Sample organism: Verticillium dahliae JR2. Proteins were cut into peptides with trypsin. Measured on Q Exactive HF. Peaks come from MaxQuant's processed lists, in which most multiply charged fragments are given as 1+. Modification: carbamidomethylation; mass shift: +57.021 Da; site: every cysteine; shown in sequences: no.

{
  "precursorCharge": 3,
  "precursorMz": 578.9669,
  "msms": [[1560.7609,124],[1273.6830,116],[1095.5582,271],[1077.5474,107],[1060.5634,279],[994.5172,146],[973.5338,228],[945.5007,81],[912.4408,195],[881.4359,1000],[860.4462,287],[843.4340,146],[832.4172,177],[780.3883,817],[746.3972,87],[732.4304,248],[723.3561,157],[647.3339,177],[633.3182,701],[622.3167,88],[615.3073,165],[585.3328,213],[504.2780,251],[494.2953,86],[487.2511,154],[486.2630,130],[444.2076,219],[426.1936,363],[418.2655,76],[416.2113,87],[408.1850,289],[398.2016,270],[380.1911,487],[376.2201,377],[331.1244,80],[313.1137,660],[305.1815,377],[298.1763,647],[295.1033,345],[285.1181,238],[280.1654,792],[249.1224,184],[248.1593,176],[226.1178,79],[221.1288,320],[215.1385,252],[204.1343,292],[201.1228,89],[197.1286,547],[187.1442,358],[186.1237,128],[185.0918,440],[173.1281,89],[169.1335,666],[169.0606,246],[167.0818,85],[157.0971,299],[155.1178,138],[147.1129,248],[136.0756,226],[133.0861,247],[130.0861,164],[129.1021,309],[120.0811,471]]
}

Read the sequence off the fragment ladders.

Since the precursor at m/z 578.9669 has charge 3+, its neutral mass is 1733.879 Da.

y ladder as read from the C-terminus, with water plus a proton (19.018) as the base:
y1 147.1129: +128.0951 = K
y2 204.1343: +57.0214 = G
y3 305.1815: +101.0472 = T
y4 376.2201: +71.0386 = A
y5 504.2780: +128.0579 = Q
y6 633.3182: +129.0402 = E
y7 780.3883: +147.0701 = F
y8 881.4359: +101.0476 = T
y9 994.5172: +113.0813 = L/I
y10 1095.5582: +101.0410 = T
Step from the last y ion to MH+: 639.33 = a gap of unknown composition

Beginning at a proton (1.007), read the b ions from the N-terminus:
b? 331.1244: +330.1171 = a gap of unknown composition
b? 444.2076: +113.0832 = L/I

The complement of y 1095.5582 lies 196.13 from b 444.2076: a gap consistent with P + V

Partial sequence: <330.1171>L<196.13>TLTFEQATGK. Each L may be isoleucine.

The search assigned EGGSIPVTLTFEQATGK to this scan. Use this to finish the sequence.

- EGGS: calculated 330.118, observed 330.1171
- PV: calculated 196.121, observed 196.13
The whole peptide comes to 1733.884 Da, against 1733.879 measured.

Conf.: 0.99
Fragment assignments: 881.44 y8, 780.39 y7, 280.17 internal SIP-H2O, 633.32 y6, 169.13 internal PV-CO, 313.11 b4-H2O, 298.18 internal SIP, 197.13 internal PV, 120.08 immonium F, 376.22 y4, 305.18 y3, 426.19 b5-H2O, 187.14 internal TL-CO, 221.13 internal TF-CO, 129.10 y1-H2O, 204.13 y2, 1095.56 y10, 215.14 internal TL, 504.28 y5, 147.11 y1, 169.06 b2-H2O, 444.21 b5, 249.12 internal TF, 615.31 y6-H2O, 130.09 y1-NH3, 487.25 y5-NH3, 994.52 y9, 486.26 y5-H2O, 186.12 y2-H2O, 1273.68 y12-H2O, 1077.55 y10-H2O, 201.12 internal SI, 173.13 internal SI-CO, 622.32 b7-H2O, 746.40 y14^2, 416.21 a5, 331.12 b4